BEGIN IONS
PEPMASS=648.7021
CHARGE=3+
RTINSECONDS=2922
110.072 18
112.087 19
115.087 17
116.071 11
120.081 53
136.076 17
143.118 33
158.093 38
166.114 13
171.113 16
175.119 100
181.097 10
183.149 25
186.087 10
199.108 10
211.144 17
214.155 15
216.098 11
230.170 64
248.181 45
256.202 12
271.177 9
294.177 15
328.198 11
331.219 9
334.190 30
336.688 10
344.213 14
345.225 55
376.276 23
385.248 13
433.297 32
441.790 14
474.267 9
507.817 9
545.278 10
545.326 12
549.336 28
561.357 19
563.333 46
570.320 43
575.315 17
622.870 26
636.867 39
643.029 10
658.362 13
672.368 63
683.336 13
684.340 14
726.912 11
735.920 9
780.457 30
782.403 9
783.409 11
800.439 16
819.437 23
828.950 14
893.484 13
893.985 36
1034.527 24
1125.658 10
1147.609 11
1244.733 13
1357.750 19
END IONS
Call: (+229.16)-NSRPLLSQFPTEGLR 0.99
Modified residues: a TMT 6/10/11-plex tag on the N-terminus; Formula: C83[13C]4H143N24[15N]O25; Monoisotopic mass: 1943.0791 Da; Precursor mass error: +2.7 ppm; Matched intensity: 66%; Backbone bonds with an ion: 11 of 14; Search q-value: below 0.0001; From protein: Phosphoribosylformylglycinamidine synthase subunit PurL (purL, Q55041); Protein positions: 55-69; Organism: Synechococcus elongatus; Precursor neutral mass: 1943.084 Da; Residues the ladder does not order: S2-R3, P4-L5, S7-Q8
Assigned peaks:
| m/z | ion |
|---|---|
| 175.119 | y1 |
| 230.170 | intact tag |
| 672.368 | y6 |
| 345.225 | y3 |
| 120.081 | immonium F |
| 563.333 | b8++ |
| 570.320 | b3-NH3 |
| 636.867 | b9++ |
| 158.093 | y1-NH3 |
| 143.118 | int. GL-CO |
| 334.190 | b4-NH3++ |
| 780.457 | b5-NH3 |
| 183.149 | int. PL-CO |
| 1034.527 | y9 |
| 819.437 | y7 |
| 1357.750 | y12 |
| 112.087 | immonium R-NH3 |
| 211.144 | int. PL |
| 575.315 | y5 |
| 171.113 | int. GL |
| 800.439 | b12++ |
| 294.177 | b3++ |
| 828.950 | b13++ |
| 344.213 | b1 |
| 726.912 | b11-H2O++ |
| 328.198 | y3-NH3 |
| 216.098 | int. SQ |
| 1147.609 | y10 |
| 181.097 | int. PT-H2O |
| 643.029 | p-NH3+++ |
| 1125.658 | b8 |
| 199.108 | int. PT |
| 336.688 | y6++ |
| 735.920 | b11++ |
| 474.267 | y4 |
| 271.177 | y2-NH3 |

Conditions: The sample comes from Synechococcus elongatus PCC 7942 = FACHB-805. Peptides were produced with trypsin as the protease. For these measurements the instrument was Q Exactive HF.